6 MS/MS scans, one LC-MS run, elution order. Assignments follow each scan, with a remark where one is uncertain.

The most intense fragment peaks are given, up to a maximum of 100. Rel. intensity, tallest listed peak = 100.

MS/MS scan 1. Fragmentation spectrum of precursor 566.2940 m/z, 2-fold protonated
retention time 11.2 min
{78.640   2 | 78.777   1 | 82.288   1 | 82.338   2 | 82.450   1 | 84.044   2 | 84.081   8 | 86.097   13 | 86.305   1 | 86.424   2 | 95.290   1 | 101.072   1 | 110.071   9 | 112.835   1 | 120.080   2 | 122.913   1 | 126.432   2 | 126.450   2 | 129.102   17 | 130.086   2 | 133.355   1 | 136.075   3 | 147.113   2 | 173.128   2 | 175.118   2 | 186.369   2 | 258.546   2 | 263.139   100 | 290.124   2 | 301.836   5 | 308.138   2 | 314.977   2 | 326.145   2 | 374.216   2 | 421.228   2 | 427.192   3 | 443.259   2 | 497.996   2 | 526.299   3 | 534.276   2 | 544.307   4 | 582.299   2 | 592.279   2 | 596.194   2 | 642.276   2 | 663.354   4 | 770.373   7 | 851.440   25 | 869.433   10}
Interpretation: no peptide assigned
Precursor neutral mass: 1130.573 Da

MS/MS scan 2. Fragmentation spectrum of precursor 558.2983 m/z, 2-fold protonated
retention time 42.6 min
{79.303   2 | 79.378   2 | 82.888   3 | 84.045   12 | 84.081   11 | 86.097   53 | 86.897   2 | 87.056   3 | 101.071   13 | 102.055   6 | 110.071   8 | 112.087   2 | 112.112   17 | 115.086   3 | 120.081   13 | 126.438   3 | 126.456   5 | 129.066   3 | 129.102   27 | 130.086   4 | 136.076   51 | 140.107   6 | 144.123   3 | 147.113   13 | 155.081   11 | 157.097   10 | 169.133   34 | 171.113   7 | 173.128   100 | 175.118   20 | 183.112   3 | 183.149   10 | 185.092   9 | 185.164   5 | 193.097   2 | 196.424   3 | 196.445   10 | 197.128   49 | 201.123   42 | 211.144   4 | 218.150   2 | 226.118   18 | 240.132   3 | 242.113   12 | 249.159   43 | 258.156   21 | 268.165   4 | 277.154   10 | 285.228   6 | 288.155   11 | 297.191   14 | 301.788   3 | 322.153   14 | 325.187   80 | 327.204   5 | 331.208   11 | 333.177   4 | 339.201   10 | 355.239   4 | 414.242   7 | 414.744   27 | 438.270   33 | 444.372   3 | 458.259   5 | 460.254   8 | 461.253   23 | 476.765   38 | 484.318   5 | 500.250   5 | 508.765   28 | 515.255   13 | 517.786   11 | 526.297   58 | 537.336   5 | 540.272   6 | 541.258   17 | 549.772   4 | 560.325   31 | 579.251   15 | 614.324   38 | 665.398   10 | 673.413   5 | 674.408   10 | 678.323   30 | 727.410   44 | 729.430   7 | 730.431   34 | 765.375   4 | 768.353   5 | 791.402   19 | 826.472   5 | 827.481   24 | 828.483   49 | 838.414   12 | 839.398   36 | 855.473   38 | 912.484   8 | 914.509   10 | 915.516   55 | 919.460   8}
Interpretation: no confident match
Precursor neutral mass: 1114.582 Da

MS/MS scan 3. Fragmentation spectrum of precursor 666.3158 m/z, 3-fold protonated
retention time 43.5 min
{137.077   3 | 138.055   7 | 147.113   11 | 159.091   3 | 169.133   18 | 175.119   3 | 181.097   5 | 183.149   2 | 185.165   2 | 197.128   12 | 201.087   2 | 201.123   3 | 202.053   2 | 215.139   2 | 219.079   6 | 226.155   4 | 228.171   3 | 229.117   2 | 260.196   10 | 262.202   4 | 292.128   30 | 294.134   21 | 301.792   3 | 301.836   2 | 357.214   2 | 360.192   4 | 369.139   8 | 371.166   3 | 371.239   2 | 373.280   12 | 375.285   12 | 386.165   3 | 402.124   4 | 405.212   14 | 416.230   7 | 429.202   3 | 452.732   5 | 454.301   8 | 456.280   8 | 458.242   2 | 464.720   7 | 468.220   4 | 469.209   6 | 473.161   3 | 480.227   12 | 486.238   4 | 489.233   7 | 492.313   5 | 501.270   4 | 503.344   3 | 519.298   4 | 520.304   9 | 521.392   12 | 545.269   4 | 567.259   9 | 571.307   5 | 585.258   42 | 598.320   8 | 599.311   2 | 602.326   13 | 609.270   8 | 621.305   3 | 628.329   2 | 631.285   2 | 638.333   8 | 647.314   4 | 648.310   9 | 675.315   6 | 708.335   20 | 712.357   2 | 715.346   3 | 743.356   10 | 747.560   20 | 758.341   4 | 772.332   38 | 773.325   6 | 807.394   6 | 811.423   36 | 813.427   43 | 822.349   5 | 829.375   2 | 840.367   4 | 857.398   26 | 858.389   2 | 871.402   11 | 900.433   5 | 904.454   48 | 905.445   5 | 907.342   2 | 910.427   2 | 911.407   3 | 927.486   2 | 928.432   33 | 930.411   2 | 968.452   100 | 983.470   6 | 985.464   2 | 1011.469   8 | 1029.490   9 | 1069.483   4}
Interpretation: no reliable match
Precursor neutral mass: 1995.926 Da

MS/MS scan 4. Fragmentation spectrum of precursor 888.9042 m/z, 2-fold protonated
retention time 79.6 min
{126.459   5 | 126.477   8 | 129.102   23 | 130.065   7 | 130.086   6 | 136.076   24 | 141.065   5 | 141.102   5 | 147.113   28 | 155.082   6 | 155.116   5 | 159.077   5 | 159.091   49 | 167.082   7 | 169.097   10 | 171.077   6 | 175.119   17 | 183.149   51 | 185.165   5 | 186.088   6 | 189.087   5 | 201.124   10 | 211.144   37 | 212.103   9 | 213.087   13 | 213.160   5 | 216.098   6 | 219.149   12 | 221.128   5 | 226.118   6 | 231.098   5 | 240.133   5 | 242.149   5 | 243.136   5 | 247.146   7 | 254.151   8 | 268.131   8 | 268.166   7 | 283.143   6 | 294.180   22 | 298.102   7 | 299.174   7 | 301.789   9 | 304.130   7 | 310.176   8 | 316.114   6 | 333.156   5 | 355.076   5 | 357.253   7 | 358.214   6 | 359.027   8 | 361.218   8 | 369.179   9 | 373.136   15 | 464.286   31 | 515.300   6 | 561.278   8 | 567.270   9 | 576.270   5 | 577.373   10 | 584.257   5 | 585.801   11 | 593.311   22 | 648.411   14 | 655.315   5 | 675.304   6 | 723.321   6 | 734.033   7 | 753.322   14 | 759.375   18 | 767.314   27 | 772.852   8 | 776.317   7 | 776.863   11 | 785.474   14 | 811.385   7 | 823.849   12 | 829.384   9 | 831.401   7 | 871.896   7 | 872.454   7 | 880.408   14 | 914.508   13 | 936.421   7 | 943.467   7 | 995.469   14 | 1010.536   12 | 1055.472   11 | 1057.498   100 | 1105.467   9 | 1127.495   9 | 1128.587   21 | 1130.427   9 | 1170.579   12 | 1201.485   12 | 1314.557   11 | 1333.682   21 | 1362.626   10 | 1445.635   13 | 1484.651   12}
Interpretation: none found
Precursor neutral mass: 1775.794 Da

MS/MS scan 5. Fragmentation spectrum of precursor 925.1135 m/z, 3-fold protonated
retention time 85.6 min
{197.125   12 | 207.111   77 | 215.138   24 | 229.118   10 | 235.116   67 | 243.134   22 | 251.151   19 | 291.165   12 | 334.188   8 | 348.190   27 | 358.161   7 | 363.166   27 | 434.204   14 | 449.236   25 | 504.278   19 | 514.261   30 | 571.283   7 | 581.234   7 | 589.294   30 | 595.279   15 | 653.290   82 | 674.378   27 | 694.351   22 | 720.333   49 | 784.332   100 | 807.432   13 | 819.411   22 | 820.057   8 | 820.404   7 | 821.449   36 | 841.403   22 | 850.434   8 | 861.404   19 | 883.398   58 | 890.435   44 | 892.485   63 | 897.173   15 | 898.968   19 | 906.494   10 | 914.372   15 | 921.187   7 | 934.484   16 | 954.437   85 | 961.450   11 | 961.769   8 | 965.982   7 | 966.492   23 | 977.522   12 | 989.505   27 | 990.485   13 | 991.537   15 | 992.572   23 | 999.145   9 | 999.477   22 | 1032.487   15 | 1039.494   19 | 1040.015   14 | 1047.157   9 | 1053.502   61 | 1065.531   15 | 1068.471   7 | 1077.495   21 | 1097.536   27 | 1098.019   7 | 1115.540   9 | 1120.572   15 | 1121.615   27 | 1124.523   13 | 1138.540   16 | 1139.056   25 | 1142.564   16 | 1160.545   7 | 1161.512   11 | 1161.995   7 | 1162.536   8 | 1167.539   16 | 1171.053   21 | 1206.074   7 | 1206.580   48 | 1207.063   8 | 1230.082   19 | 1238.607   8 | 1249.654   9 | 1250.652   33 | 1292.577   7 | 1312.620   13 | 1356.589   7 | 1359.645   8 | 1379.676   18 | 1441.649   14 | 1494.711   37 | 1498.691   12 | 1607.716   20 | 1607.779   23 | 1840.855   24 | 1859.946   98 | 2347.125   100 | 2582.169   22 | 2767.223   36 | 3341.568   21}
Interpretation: unassigned
Precursor neutral mass: 2772.319 Da
Seems to contain ions of: SFQAM[Oxidation]DFAPRPEDVIVAVMGM[Oxidation]TGSGK, charge 3, m/z 925.10; its peaks: y3 291.165, y4 348.190, b3 363.166, b4 434.204, y5 449.236, b5 581.234, y7 653.290, y8 784.332, y9 883.398, b8 914.372, y10 954.437, y11 1053.502, b14 1607.716, y18 1859.946

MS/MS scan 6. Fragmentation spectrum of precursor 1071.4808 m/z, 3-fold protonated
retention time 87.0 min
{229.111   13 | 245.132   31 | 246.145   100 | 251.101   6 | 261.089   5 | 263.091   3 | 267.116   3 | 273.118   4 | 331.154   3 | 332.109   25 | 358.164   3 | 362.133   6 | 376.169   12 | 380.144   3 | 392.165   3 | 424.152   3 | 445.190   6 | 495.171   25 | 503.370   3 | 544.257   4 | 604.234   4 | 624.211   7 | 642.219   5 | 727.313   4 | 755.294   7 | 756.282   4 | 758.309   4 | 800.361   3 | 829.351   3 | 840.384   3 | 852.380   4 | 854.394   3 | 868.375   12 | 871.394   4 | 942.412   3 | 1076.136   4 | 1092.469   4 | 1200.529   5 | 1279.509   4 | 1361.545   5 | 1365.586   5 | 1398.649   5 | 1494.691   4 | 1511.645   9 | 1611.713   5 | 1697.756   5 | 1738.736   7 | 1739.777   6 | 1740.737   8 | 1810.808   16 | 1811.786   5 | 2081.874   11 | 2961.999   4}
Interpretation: no confident match
Precursor neutral mass: 3211.421 Da

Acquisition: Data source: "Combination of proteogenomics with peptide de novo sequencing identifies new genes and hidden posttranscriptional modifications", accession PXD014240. Sample origin: Sordaria macrospora. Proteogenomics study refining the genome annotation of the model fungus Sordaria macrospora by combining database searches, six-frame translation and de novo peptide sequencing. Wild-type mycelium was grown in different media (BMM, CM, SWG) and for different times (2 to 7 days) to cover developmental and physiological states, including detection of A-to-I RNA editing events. The proteins underwent trypsin digestion.